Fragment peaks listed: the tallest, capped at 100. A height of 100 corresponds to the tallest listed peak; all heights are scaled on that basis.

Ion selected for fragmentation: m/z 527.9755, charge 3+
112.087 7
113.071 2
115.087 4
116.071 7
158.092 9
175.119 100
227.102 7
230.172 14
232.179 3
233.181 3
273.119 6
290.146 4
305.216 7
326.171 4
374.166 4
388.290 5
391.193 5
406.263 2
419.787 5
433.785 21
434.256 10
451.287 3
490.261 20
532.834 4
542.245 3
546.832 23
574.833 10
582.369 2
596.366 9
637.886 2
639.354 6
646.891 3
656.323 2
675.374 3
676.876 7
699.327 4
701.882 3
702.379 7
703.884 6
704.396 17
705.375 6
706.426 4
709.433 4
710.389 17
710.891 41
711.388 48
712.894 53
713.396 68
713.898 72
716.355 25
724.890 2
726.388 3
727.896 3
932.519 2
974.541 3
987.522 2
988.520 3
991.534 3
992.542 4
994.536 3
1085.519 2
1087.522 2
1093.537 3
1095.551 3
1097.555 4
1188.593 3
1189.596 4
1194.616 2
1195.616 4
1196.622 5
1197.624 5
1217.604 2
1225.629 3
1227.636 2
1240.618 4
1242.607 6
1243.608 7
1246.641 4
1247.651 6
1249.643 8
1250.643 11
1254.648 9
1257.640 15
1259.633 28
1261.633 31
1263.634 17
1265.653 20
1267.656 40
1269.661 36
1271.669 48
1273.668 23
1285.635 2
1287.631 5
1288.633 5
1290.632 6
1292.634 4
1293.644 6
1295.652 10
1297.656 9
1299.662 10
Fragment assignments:
| m/z | ion |
|---|---|
| 175.119 | y1 +R |
| 290.146 | y2 +D |
| 391.193 | y3 +T |
| 490.261 | y4 +V |
| 716.355 | y6 +PE |
| 574.833 | y7^2+ +K[TMTpro] |
| 434.256 | b1 +[TMTpro]-E |
| 433.785 | b2^2+ +K[TMTpro] |
| 546.832 | b4^2+ +PE |
| 596.366 | b5^2+ +V |
| 646.891 | b6^2+ +T |
| 704.396 | b7^2+ +D |
| 158.092 | y1-NH3 |
| 273.119 | y2-NH3 |
| 374.166 | y3-NH3 |
| 699.327 | y6-NH3 |
| 637.886 | b6-H2O^2+ |
| 406.263 | a1 |
| 326.171 | internal-PEV |
| 542.245 | internal-PEVTD |
| 112.087 | imm. R-NH3 |
| 305.216 | intact tag |
Peptide call: [TMTpro]-EK[TMTpro]PEVTDR (secure, 99%)
Mods: a TMTpro tag on the N-terminus and a TMTpro tag on K2
Precursor mass error: +1.7 ppm
Intensity explained: 26%
Bond coverage: 6 of 7
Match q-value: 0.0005
Protein: SR-related and CTD-associated factor 4 (SCAF4, O95104)
Organism: Homo sapiens

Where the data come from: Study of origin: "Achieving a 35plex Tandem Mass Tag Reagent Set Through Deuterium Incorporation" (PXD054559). This sample is of Homo sapiens origin. Experimental condition: material: cells. Proteolysis was carried out with trypsin. The experiment used HCD for fragmentation.